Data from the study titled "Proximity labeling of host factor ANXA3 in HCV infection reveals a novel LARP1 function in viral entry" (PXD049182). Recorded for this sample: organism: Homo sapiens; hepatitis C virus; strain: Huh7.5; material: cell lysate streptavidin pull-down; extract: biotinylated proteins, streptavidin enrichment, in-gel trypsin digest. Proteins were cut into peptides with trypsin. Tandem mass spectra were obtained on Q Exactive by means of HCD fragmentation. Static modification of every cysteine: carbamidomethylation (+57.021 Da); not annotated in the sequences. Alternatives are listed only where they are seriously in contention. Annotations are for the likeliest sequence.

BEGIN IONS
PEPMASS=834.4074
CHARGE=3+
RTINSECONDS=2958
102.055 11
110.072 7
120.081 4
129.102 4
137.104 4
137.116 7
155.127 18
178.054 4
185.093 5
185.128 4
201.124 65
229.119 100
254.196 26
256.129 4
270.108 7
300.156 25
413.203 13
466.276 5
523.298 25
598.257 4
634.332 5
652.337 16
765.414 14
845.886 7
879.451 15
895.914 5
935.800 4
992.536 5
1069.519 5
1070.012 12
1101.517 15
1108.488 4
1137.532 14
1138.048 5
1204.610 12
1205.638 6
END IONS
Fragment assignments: 102.055: immonium E, 110.072: immonium H, 137.116: y1-H2O, 155.127: y1, 185.093: internal-PS, 201.124: a2, 229.119: b2, 254.196: y2, 256.129: internal-APS, 270.108: internal-GPD, 300.156: b3, 413.203: internal-PSLD, 466.276: y4, 523.298: y5, 634.332: y6-H2O, 652.337: y6, 765.414: y7, 845.886: y15++, 879.451: y8, 992.536: y9, 1069.519: y20-CH4SO++, 1070.012: y20-CH4SO++ iso1, 1101.517: y20++, 1204.610: y11
Sequence: VEAPSLDVHM[Oxidation]DSPDINIEGPDVK[Label:13C(6)15N(2)]
P(correct): 0.98
Modified residues: oxidation on M10 and a heavy SILAC label on K23
Molecular formula: C100[13C]6H169N25[15N]2O40S
Calculated monoisotopic mass: 2500.1883 Da
Intensity explained: 87%
Bonds covered: 12 of 22
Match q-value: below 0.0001
Protein: Neuroblast differentiation-associated protein AHNAK (AHNAK, Q09666)
Precursor neutral mass: 2500.200 Da
Residues whose order the peaks leave open: V1-E2, P4-V8, H9-S12, P13-D14, P20-D21